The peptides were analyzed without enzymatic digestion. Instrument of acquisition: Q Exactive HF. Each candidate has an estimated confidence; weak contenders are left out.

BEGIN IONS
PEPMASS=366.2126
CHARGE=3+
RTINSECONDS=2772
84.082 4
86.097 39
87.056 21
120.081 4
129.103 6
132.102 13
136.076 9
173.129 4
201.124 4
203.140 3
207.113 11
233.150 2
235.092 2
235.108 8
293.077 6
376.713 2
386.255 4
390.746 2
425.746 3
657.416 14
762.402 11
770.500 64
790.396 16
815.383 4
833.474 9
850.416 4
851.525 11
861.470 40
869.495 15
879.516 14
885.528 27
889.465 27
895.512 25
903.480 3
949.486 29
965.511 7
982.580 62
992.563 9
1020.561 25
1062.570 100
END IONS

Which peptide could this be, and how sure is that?
NPDLRRNVL
Certainty: 99%
Next best: none in contention

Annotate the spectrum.
86.097 = imm(L/I) | 87.056 = a1 | 132.102 = y1 | 376.713 = b6^2 | 657.416 = y5 | 770.500 = y6 | 885.528 = y7 | 982.580 = y8